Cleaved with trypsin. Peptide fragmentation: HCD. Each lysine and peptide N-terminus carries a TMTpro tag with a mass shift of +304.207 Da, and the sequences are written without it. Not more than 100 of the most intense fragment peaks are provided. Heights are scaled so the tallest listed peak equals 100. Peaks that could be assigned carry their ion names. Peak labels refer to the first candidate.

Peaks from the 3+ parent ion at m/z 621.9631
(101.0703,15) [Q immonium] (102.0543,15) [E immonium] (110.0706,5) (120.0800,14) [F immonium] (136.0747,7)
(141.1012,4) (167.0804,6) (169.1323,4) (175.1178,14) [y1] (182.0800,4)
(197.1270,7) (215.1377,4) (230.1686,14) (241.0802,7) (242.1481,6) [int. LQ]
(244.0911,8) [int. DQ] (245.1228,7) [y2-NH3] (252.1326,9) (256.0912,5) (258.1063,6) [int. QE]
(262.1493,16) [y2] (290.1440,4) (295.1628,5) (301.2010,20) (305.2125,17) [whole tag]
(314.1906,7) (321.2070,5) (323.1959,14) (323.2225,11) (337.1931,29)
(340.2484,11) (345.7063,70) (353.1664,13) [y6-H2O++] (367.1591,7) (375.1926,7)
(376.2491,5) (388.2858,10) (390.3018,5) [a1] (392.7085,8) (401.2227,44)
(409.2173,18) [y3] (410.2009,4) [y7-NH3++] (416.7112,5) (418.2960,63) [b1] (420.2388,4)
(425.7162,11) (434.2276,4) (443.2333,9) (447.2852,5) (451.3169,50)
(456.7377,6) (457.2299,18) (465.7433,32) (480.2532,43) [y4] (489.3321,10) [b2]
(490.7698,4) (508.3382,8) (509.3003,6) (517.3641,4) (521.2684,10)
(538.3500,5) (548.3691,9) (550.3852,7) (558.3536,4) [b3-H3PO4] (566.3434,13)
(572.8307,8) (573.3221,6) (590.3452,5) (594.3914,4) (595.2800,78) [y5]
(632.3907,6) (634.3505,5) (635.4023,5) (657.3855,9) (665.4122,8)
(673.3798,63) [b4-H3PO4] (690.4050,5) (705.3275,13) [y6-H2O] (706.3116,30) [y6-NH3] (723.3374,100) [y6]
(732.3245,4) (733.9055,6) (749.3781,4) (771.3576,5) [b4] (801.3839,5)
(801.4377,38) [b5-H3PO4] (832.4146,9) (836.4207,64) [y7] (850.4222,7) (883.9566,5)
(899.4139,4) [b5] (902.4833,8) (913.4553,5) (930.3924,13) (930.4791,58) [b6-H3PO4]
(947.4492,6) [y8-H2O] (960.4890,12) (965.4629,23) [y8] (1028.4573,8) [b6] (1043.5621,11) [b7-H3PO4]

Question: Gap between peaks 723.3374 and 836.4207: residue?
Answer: The two peaks differ by 113.0833; this matches leucine or isoleucine (L/I), residue mass 113.0841.

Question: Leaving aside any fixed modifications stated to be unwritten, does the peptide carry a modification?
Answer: Yes, list phosphorylation on S3.

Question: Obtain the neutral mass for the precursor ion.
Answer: The expression (m/z − 1.00728) × 3 evaluates to 1862.867 Da.

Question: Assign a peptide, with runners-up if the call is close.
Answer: LAS[+79.9663]DQELQDAFSR (confidence 0.99)

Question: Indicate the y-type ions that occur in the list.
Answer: y1, y2, y3, y4, y5, y6, y7 and y8.

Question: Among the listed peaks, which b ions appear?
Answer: b1, b2, b4, b5 and b6.